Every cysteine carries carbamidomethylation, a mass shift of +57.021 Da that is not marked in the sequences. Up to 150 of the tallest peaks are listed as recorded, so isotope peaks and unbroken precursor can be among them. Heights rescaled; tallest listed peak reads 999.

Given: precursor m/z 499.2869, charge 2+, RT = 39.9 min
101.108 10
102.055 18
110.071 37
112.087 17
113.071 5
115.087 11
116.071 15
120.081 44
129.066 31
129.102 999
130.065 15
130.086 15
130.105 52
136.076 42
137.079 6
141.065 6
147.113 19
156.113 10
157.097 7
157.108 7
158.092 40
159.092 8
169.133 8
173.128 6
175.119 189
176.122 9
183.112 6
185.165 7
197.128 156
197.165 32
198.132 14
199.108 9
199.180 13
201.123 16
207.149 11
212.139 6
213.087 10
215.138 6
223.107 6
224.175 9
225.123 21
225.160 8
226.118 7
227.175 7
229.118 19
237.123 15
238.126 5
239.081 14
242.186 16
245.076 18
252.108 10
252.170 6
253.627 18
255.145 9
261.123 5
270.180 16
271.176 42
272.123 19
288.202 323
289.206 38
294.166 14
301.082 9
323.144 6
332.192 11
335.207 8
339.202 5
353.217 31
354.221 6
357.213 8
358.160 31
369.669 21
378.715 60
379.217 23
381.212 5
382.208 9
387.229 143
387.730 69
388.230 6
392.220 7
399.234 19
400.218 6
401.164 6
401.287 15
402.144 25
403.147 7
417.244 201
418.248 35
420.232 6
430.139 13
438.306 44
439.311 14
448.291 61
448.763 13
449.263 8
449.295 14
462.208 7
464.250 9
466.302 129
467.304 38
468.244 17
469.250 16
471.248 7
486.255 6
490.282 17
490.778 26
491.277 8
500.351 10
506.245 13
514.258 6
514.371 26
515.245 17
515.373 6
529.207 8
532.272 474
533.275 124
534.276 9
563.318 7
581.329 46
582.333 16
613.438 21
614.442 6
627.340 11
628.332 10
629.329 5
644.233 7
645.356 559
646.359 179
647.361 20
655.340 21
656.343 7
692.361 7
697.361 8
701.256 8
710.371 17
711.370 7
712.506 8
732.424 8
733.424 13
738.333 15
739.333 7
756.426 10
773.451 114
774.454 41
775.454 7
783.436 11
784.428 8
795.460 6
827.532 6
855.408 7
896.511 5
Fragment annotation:
645.36 → y5
532.27 → y4
288.20 → y2
417.24 → y3
175.12 → y1
646.36 → y5 isotope
197.13 → a2
387.23 → y6++
466.30 → b4
533.28 → y4 isotope
773.45 → y6
387.73 → y6++ isotope
448.29 → b4-H2O
378.72 → y6-NH3++
581.33 → b5
438.31 → a4
271.18 → y2-NH3
774.45 → y6 isotope
158.09 → y1-NH3
467.30 → b4 isotope
289.21 → y2 isotope
418.25 → y3 isotope
358.16 → IDE internal
353.22 → b3
490.78 → precursor-NH3++
379.22 → y6-NH3++ isotope
225.12 → b2
647.36 → y5 2nd isotope
229.12 → ID internal
399.23 → y3-H2O
102.06 → immonium E
245.08 → DE internal
490.28 → precursor-H2O++
515.25 → y4-NH3
710.37 → b6
112.09 → immonium R-NH3
242.19 → IK internal
201.12 → ID-CO internal
582.33 → b5 isotope
198.13 → a2 isotope
449.30 → b4-H2O isotope
439.31 → a4 isotope
627.34 → y5-H2O
628.33 → y5-NH3
101.11 → immonium K
756.43 → y6-NH3
534.28 → y4 2nd isotope
176.12 → y1 isotope
357.21 → KID internal
491.28 → precursor-NH3++ isotope
335.21 → b3-H2O
157.11 → y1-H2O
563.32 → b5-H2O
711.37 → b6 isotope
692.36 → b6-H2O
471.25 → IDEI internal
775.45 → y6 2nd isotope
514.26 → y4-H2O
486.26 → KIDE internal
354.22 → b3 isotope
388.23 → y6++ 2nd isotope
400.22 → y3-NH3
Best hit: [-17.0265]-QIKIDEIR
Match probability: 0.75
Other contenders: -
Neutral mass: 996.559 Da

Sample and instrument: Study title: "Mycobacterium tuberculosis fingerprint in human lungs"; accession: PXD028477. The study covers Homo sapiens and Mycobacterium tuberculosis H37Rv. Conditions of this sample: material: exhaled breath condensate; extract: total protein, trypsin digest. The digestion used trypsin. Instrument of acquisition: Q Exactive HF-X.